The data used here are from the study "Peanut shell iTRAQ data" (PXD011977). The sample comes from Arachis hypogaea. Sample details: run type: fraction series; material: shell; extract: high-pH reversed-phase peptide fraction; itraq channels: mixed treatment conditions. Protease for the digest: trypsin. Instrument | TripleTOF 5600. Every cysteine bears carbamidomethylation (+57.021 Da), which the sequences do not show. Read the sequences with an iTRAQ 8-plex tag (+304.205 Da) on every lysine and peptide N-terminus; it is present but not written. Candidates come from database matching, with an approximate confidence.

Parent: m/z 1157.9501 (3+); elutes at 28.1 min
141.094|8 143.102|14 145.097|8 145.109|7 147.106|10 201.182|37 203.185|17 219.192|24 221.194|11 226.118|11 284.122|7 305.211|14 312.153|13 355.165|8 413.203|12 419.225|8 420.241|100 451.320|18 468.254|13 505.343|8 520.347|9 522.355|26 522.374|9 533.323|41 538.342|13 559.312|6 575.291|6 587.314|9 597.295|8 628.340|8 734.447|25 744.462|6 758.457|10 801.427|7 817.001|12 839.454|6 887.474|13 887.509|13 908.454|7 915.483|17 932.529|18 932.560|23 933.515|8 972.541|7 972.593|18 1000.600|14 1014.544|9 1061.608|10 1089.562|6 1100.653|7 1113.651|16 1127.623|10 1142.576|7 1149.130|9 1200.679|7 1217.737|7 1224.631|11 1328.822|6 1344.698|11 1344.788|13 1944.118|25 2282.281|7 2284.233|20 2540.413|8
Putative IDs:
- DLPQELLSKPVDPSPSVEPTPDAK | 90%
Modified residues: only the fixed ones
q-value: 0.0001
Organism: Arachis hypogaea
Measured neutral mass: 3470.828 Da
Residues the ladder does not order: P3-E5, P10-D12, P13-E18, P19-T20, P21-D22
Annotated peaks:
ion	m/z
b1+	420.24
b2+	533.32
y2+	522.36
b12+	1944.12
y4+	734.45
y1+	451.32
y6+	932.53
b7+	1113.65
whole tag	305.21
b5+	887.47
b9++	817.00
int PSVE	413.20
y16-H2O++	1127.62
b18+	2540.41
b8+	1200.68
int PDA	284.12
int KPVD	744.46